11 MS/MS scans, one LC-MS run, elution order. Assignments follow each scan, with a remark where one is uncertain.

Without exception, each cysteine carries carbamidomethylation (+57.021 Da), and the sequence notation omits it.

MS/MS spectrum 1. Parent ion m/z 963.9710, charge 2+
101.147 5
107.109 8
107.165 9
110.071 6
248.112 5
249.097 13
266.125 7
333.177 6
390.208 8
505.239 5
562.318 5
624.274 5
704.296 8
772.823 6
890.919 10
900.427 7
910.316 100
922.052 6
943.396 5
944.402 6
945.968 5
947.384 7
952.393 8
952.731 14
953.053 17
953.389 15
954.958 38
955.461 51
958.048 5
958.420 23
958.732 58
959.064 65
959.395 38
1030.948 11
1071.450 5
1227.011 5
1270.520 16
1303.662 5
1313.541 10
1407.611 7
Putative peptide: ESGGGVHHEAKFETKGEK, tentative
Fragment annotation: y3 333.177 | y5 562.318 | y11 1303.662 | b7 624.274 | b17++ 890.919 | b10-H2O 943.396 | parent-H2O++ 954.958 | parent-NH3++ 955.461 | H immonium 110.071

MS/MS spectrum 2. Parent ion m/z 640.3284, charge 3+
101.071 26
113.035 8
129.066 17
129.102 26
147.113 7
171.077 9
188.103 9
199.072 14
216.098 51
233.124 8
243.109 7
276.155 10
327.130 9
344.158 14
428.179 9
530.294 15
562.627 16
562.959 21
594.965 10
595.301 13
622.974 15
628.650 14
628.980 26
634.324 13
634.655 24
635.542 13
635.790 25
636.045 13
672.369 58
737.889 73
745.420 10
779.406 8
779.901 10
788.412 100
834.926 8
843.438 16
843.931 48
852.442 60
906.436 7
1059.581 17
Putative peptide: TNQTMGNIGEKAQAAKEK, fairly confident
Precursor error: +2.9 ppm | Matched intensity: 74%
Fragment annotation: y1 147.113 | y2 276.155 | y7 745.420 | y10 1059.581 | y10++ 530.294 | y13++ 672.369 | y14++ 737.889 | y15++ 788.412 | y16++ 852.442 | b2 216.098 | b3 344.158 | y1-H2O 129.102 | y15-H2O++ 779.406 | y15-NH3++ 779.901 | y16-H2O++ 843.438 | y16-NH3++ 843.931 | b2-NH3 199.072 | b3-NH3 327.130 | b4-NH3 428.179 | a2 188.103 | parent-H2O+++ 634.324 | parent-NH3+++ 634.655 | internal NQ 243.109 | Q immonium 101.071

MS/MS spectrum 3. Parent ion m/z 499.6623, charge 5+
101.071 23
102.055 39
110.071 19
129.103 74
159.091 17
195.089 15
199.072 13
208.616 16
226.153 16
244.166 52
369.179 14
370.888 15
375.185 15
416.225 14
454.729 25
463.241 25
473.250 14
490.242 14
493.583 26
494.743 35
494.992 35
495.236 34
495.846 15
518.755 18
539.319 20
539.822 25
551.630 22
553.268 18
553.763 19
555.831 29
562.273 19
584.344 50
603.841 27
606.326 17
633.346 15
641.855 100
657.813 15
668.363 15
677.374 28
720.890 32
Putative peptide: QTKPPASESQSADGPVDKDAIKPK, fairly confident
Precursor error: +1.6 ppm | Matched intensity: 56%
Fragment annotation: y2 244.166 | y10++ 555.831 | y10+++ 370.888 | y11++ 584.344 | y12++ 641.855 | y13++ 677.374 | y14++ 720.890 | y1-H2O 129.103 | y2-H2O 226.153 | y12-NH3++ 633.346 | y13-H2O++ 668.363 | b6-NH3 606.326 | b9-H2O++ 454.729 | b10-H2O++ 518.755 | b11-H2O++ 562.273 | a1 101.071 | internal DGPV 369.179 | E immonium 102.055

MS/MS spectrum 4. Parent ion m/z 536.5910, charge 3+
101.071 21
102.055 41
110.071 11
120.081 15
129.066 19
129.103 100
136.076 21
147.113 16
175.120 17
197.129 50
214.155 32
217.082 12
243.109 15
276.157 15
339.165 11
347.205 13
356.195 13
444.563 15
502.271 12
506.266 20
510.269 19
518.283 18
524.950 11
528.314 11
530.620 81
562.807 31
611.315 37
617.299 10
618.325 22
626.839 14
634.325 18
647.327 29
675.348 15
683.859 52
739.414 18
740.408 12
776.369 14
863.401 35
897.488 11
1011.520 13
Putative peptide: no confident match
Some peaks fit a peptide that may have been co-isolated: QINQLNSAKTYATR, 3+, precursor 536.62. Ions: y1 175.120 | y3 347.205 | b3 356.195 | y4 510.269 | y5 611.315 | y6 739.414 | y9 1011.520

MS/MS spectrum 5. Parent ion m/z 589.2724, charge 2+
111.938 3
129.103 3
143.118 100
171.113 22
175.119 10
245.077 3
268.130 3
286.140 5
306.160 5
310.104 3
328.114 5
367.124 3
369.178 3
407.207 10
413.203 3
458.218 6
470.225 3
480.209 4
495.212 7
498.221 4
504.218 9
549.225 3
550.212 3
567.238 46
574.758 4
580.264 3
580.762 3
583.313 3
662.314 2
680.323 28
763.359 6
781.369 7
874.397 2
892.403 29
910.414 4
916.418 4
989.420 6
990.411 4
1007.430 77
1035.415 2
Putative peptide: not identified

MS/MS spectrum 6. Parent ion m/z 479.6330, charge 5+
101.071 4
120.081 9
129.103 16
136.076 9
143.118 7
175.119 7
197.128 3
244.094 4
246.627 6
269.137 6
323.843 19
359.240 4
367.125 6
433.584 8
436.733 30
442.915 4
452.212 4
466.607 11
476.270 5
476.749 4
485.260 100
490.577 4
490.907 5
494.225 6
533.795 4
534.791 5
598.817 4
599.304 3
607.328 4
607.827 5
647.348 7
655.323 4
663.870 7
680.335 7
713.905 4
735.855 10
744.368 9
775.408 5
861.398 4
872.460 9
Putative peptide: SKDYAGDAVQNIKDYANDAAHK, tentative
Fragment annotation: y6 655.323 | y12++ 680.335 | y13++ 744.368 | b4 494.225 | y1-H2O 129.103 | y13-NH3++ 735.855 | b16-H2O++ 861.398 | Q immonium 101.071 | Y immonium 136.076

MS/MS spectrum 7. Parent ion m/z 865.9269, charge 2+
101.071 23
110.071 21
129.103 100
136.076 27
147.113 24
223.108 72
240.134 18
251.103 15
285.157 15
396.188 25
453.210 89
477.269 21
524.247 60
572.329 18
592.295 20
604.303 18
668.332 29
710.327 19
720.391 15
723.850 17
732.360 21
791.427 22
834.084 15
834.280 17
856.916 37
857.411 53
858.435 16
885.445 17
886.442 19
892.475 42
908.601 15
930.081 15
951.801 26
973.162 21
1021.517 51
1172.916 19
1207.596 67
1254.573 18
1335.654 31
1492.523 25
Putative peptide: [Gln->pyro-Glu]-QGVQGAWETAKDTTQK, confident
Precursor error: +7.0 ppm | Matched intensity: 71%
Fragment annotation: y1 147.113 | y4 477.269 | y5 592.295 | y6 720.391 | y7 791.427 | y8 892.475 | y9 1021.517 | y10 1207.596 | y10++ 604.303 | y12 1335.654 | y12++ 668.332 | y13++ 732.360 | b4 396.188 | b5 453.210 | b6 524.247 | b7 710.327 | b12 1254.573 | y1-H2O 129.103 | y13-NH3++ 723.850 | b3-NH3 251.103 | a3 240.134 | parent-H2O++ 856.916 | parent-NH3++ 857.411 | internal GVQ 285.157 | Q immonium 101.071

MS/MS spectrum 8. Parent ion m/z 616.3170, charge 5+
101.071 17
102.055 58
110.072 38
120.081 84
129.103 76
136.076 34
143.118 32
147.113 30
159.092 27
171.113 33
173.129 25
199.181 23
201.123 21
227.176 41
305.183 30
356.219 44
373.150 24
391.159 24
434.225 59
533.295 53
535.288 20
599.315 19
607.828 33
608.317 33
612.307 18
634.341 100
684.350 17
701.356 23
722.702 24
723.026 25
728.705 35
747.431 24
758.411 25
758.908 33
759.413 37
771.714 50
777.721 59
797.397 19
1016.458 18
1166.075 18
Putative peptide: VASDLRDKALATGWSAAHYSTEITVEGTK, fairly confident
Precursor error: +0.7 ppm | Matched intensity: 49%
Fragment annotation: y1 147.113 | y3 305.183 | y4 434.225 | y5 533.295 | y6 634.341 | y7 747.431 | y15++ 797.397 | b2 171.113 | b22++ 1166.075 | b22+++ 777.721 | y1-H2O 129.103 | a2 143.118 | E immonium 102.055 | H immonium 110.072 | Y immonium 136.076 | W immonium 159.092

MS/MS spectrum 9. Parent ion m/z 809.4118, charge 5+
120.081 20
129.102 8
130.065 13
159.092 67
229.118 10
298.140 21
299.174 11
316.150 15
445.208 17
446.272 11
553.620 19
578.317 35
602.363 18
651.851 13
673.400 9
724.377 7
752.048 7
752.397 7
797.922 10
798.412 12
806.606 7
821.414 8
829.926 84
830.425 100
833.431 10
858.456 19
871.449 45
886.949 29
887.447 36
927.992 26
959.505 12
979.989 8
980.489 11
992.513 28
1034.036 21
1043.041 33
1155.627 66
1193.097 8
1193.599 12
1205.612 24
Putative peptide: LNALKPDNRIESEGGFIETWNPNNKPFQCAGVALSR, fairly confident
Precursor error: +2.6 ppm | Matched intensity: 70%
Fragment annotation: y4 446.272 | y6 602.363 | y7 673.400 | y8 833.431 | y11 1205.612 | y13++ 724.377 | y15++ 829.926 | y15+++ 553.620 | y16++ 886.949 | y17++ 979.989 | b3 299.174 | b16++ 871.449 | b17++ 927.992 | b18++ 992.513 | b19++ 1043.041 | b21++ 1193.097 | y15-NH3++ 821.414 | b19-H2O++ 1034.036 | F immonium 120.081 | W immonium 159.092 | y15++ isotope 830.425 | y16++ isotope 887.447 | y17++ isotope 980.489 | b21++ isotope 1193.599

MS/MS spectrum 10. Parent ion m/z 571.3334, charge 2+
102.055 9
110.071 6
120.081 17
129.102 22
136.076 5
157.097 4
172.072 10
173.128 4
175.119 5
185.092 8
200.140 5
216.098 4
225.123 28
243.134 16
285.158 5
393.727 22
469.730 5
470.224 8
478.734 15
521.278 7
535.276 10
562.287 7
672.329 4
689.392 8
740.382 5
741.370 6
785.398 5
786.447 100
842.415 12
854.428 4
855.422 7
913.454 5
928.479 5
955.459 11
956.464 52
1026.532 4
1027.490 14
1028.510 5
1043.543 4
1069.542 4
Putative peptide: [Acetyl]-SLIPSLLSNR, leaning
Fragment annotation: y1 175.119 | y6 689.392 | y7 786.447 | y7++ 393.727 | b2 243.134 | b2-H2O 225.123 | a1 102.055

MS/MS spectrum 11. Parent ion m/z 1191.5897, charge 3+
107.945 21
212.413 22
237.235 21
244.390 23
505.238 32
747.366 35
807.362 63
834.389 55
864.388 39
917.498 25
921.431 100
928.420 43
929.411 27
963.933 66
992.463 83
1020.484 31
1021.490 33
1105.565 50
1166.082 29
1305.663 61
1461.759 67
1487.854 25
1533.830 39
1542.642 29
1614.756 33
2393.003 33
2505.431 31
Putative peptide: YSSNNPESSTYAAGLALEALAGVISLASSEIDQSR via the M+1 peak, fairly confident
Matched intensity: 43%
Fragment annotation: y4 505.238 | y6 747.366 | y7 834.389 | y8 921.431 | y9 992.463 | y10 1105.565 | y12 1305.663 | y14 1461.759

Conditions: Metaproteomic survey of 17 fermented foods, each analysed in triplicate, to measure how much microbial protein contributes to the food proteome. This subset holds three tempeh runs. Sample conditions: material: tempeh; extract: SDS lysate, S-Trap tryptic peptides. The proteins underwent trypsin digestion. The instrument in this experiment was Orbitrap Exploris 480; ions were fragmented by HCD.